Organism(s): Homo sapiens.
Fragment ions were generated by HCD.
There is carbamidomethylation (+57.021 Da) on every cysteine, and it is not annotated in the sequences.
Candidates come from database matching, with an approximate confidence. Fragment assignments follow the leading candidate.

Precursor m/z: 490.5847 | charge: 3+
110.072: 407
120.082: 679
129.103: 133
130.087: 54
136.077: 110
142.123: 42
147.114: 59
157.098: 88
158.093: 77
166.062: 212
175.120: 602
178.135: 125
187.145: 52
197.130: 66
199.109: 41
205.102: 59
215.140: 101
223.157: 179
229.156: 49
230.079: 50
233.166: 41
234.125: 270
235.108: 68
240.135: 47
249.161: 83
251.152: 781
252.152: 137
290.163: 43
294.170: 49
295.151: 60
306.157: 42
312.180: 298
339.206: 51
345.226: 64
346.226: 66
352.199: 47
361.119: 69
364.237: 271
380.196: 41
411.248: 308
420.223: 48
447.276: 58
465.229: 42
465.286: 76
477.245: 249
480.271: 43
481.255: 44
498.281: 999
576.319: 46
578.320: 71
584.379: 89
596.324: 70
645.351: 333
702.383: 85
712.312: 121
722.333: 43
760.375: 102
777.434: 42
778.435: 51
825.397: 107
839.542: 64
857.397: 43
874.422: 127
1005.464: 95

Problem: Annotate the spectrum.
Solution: 110.072 -> Imm-H; 120.082 -> Imm-F; 158.093 -> y1-NH3+; 175.120 -> y1+; 187.145 -> int LT-CO; 197.130 -> int LT-H2O; 215.140 -> int LT; 223.157 -> a2+; 230.079 -> int ND; 235.108 -> int FS; 251.152 -> b2+; 294.170 -> y2-H2O+; 295.151 -> y2-NH3+; 312.180 -> y2+; 346.226 -> b3-H2O+; 352.199 -> int HLT; 361.119 -> int MND; 364.237 -> b3+; 411.248 -> y3+; 447.276 -> b4-H2O+; 465.286 -> b4+; 480.271 -> y4-H2O+; 481.255 -> y4-NH3+; 498.281 -> y4+; 578.320 -> b5-H2O+; 596.324 -> b5+; 645.351 -> y5+; 760.375 -> y6+; 825.397 -> b7+; 857.397 -> y7-NH3+; 874.422 -> y7+; 1005.464 -> y8+

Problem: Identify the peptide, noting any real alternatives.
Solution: IHLTMNDFSVHR (confidence 99%)

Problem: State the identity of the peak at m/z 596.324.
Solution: The annotation at m/z 596.324 is b5+, which stands for the first 5 residues (IHLTM), charge 1+.

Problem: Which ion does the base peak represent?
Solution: The ion observed at m/z 498.281 is y4+. It represents the last 4 residues (SVHR), charge 1+.